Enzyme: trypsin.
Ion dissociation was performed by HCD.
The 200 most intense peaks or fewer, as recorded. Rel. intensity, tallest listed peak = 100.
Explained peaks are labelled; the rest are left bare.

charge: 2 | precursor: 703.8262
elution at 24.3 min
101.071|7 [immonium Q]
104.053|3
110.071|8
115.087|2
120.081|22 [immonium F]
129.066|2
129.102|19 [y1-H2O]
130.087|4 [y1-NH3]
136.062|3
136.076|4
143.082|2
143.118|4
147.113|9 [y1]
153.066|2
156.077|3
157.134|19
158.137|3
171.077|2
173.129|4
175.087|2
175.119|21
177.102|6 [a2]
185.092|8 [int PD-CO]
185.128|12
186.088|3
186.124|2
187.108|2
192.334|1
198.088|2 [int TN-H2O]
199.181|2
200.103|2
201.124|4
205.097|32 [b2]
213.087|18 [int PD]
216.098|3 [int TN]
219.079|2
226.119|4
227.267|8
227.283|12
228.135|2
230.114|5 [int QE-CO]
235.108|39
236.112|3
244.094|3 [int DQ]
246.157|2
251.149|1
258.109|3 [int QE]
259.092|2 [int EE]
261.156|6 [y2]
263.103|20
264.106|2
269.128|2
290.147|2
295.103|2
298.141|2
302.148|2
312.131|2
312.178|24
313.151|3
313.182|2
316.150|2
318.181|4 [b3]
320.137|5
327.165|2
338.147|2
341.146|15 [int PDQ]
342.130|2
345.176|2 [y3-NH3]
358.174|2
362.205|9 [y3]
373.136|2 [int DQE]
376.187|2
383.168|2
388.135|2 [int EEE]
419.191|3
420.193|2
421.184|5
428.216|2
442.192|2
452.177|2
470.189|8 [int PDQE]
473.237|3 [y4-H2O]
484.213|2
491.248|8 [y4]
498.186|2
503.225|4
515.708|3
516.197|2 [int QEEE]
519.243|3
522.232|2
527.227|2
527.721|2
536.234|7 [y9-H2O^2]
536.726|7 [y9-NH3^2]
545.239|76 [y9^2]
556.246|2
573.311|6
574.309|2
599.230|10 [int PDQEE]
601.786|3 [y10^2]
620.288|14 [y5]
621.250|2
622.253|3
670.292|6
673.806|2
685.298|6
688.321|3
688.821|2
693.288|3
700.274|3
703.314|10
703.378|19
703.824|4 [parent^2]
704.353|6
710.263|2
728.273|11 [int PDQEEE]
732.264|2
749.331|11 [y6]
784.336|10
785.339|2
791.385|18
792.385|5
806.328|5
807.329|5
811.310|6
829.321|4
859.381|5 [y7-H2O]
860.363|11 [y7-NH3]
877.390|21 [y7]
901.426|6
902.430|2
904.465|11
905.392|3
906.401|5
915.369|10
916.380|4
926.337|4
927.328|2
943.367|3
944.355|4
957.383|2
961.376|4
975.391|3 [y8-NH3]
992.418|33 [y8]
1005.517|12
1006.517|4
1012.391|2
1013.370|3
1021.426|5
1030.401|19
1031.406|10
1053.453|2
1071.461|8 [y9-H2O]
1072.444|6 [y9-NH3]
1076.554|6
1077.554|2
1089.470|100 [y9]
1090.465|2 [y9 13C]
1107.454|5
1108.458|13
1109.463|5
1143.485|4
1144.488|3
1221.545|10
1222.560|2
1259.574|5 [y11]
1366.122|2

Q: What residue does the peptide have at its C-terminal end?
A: Residue: lysine (K).

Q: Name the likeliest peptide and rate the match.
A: FGIPDQEEETNK - confident

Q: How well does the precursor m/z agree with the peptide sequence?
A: That is an error of +1.2 ppm, since the calculated m/z is 703.8253.

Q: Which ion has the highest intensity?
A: Ion: y9. m/z: 1089.470. Corresponds to the last 9 residues (PDQEEETNK), charge 1+.

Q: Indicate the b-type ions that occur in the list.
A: b2 and b3.

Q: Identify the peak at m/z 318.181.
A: The ion observed at m/z 318.181 is b3. It represents the first 3 residues (FGI), charge 1+.